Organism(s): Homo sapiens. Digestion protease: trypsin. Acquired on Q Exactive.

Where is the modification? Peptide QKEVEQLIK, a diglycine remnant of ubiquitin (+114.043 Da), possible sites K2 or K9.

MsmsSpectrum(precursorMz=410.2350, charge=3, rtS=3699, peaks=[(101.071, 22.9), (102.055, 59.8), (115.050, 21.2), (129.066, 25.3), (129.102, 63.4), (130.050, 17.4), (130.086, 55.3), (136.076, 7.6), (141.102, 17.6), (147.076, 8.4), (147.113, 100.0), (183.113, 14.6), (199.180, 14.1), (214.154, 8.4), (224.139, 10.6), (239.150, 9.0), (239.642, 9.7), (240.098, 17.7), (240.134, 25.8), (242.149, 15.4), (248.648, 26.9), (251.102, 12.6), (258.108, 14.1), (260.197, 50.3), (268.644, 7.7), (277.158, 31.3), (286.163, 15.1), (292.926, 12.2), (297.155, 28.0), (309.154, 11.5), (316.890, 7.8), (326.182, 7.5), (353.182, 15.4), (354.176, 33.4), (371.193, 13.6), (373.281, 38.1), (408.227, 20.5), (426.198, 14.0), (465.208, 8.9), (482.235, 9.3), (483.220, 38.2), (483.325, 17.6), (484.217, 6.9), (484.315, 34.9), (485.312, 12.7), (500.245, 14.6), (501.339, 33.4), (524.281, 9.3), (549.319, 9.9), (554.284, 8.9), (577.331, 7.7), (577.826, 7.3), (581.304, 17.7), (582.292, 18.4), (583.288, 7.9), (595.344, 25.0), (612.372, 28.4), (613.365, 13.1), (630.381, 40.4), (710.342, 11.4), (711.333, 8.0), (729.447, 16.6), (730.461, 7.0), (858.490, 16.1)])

With the modification at K2, the peptide reads QK[GG]EVEQLIK. A fit to y1 at 147.113, y2 at 260.197 and y5 at 630.381 is obtained with K2 and not with K9.

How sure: very high, 99%
Assignments: 101.071 is a1 | 102.055 is imm. E | 129.102 is y1-H2O | 130.086 is y1-NH3 | 147.113 is y1 | 214.154 is internal QL-CO | 240.098 is internal EQ-H2O | 242.149 is internal QL | 258.108 is internal EQ | 260.197 is y2 | 353.182 is internal EQL-H2O | 354.176 is b2-NH3 | 371.193 is internal EQL | 373.281 is y3 | 482.235 is b3-H2O | 483.220 is b3-NH3 | 483.325 is y4-H2O | 484.315 is y4-NH3 | 500.245 is b3 | 501.339 is y4 | 581.304 is b4-H2O | 582.292 is b4-NH3 | 612.372 is y5-H2O | 630.381 is y5 | 710.342 is b5-H2O | 711.333 is b5-NH3 | 729.447 is y6 | 858.490 is y7